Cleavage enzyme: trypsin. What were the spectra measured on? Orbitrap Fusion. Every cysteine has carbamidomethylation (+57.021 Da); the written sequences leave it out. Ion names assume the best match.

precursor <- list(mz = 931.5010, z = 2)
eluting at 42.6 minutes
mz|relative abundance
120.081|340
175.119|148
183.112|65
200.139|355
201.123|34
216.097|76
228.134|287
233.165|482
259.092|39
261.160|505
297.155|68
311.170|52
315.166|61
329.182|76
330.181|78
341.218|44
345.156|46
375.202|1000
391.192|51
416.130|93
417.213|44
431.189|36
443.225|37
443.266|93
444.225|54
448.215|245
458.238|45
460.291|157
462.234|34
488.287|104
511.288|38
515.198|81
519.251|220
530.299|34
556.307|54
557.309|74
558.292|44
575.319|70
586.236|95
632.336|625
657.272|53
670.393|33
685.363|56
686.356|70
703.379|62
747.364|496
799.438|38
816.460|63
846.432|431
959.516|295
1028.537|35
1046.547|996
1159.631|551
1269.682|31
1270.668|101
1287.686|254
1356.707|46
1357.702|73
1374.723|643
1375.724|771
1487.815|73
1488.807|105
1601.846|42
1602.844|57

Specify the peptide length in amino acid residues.
A total of 17 residues.

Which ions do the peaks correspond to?
175.12 y1 +R, 391.19 y3 +SE, 448.22 y4 +G, 519.25 y5 +A, 632.34 y6 +L, 747.36 y7 +D, 846.43 y8 +V, 959.52 y9 +L, 1046.55 y10 +S, 1159.63 y11 +L, 1287.69 y12 +Q, 1374.72 y13 +S, 1487.82 y14 +I, 1601.85 y15 +N, 261.16 b2 +FL, 375.20 b3 +N, 488.29 b4 +I, 575.32 b5 +S, 703.38 b6 +Q, 816.46 b7 +L, 431.19 y4-NH3, 1028.54 y10-H2O, 1269.68 y12-H2O, 1270.67 y12-NH3, 1356.71 y13-H2O, 1357.70 y13-NH3, 557.31 b5-H2O, 558.29 b5-NH3, 685.36 b6-H2O, 686.36 b6-NH3, 799.44 b7-NH3, 233.17 a2, 460.29 a4, 183.11 internal IS-H2O, 200.14 internal LN-CO, 201.12 internal IS, 216.10 internal SQ, 228.13 internal LN, 297.16 internal NIS-H2O, 311.17 internal ISQ-H2O, 315.17 internal NIS, 329.18 internal ISQ, 341.22 internal LNI, 443.23 internal NISQ, 120.08 immonium F, 1375.72 y13 M+1, 1488.81 y14 M+1, 1602.84 y15 M+1

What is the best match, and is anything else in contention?
FLNISQLSLVDLAGSER
Probability: 99%
Also possible: none